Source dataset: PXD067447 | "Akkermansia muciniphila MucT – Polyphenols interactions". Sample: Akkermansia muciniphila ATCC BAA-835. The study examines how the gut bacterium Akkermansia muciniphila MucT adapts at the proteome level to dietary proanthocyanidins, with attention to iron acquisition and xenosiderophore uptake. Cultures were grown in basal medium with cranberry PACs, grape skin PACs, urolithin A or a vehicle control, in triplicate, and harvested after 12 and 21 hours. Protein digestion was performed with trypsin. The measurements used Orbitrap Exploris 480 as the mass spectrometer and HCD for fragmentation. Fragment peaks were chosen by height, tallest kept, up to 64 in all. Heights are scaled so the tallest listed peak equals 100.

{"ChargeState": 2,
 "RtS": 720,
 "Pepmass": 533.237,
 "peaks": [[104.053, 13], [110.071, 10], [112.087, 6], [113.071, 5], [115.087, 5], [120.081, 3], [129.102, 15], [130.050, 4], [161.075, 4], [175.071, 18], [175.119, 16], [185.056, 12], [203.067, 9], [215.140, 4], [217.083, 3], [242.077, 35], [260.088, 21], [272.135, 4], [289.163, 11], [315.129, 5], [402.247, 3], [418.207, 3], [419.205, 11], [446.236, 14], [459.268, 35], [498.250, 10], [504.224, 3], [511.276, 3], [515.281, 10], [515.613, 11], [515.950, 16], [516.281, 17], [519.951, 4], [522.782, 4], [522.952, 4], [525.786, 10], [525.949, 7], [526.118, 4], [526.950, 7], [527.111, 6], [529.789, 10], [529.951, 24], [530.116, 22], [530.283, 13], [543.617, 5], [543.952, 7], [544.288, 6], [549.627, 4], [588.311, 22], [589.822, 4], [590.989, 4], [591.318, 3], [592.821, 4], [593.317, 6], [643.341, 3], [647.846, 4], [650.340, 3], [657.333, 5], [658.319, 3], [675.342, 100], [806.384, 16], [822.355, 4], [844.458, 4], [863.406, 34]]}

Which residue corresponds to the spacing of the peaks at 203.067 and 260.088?
Taking the difference yields 57.021, in agreement with glycine (G), residue mass 57.021.

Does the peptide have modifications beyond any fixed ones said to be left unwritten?
None to report.

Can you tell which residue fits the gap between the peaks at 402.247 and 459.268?
The spacing comes out at 57.021. That corresponds to glycine (G), residue mass 57.021.

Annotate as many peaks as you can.
Imm-M (104.053) | Imm-R-17 (112.087) | a2 (175.071) | y1 (175.119) | b2-18 (185.056) | b2 (203.067) | SE internal (217.083) | b3-18 (242.077) | b3 (260.088) | y2-17 (272.135) | y2 (289.163) | y3 (402.247) | y4 (459.268) | y5 (588.311) | y6-18 (657.333) | y6-17 (658.319) | y6 (675.342) | y7 (806.384) | y8 (863.406)

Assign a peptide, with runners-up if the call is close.
DSGMSEGINR (0.99)